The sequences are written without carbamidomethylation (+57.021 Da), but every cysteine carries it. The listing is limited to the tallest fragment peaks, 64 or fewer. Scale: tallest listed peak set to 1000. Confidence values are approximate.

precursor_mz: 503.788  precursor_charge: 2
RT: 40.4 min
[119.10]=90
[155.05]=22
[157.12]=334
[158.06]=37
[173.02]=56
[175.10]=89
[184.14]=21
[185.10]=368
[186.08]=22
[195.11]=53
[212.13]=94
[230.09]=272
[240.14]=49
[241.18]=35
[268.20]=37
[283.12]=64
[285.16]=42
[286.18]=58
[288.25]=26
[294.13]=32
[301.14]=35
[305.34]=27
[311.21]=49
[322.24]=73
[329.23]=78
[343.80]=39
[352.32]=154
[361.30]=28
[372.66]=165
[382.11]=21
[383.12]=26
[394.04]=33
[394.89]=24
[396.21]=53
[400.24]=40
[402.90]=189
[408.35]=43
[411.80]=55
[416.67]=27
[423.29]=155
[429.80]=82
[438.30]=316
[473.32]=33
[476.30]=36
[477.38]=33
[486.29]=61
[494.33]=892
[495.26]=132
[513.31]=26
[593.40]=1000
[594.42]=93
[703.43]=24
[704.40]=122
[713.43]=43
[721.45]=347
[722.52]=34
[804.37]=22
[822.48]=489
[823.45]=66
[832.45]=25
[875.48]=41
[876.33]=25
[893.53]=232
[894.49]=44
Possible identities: {"IATQVATFR": 0.99}
Chemical formula: C45H75N13O13 | Share of listed intensity explained: 75% | Backbone bonds with an ion: 8 of 8 | Protein: Bifunctional protein FolD (folD, A0A147I6B4) | Protein positions: 20-28
Peak annotations:
- 175.10: y1 +R
- 322.24: y2 +F
- 423.29: y3 +T
- 494.33: y4 +A
- 593.40: y5 +V
- 721.45: y6 +Q
- 822.48: y7 +T
- 411.80: y7(2+)
- 893.53: y8 +A
- 185.10: b2 +IA
- 286.18: b3 +T
- 513.31: b5 +QV
- 832.45: b8 +ATF
- 476.30: y4-H2O
- 703.43: y6-H2O
- 704.40: y6-NH3
- 352.32: y6-H2O(2+)
- 402.90: y7-H2O(2+)
- 875.48: y8-H2O
- 438.30: y8-H2O(2+)
- 268.20: b3-H2O
- 396.21: b4-H2O
- 157.12: a2 or y1-H2O
- 495.26: y4+i
- 594.42: y5+i
- 722.52: y6+i
- 823.45: y7+i
- 876.33: y8-H2O+i
- 894.49: y8+i

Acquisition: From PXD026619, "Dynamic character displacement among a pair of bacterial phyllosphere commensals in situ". The study covers Rhizobium sp. Leaf68 and Sphingomonas sp. Leaf257. The protein sample was treated with trypsin for digestion. Which instrument and fragmentation? Orbitrap Fusion and HCD. MS2 resolution: low (0.5 m/z tolerance).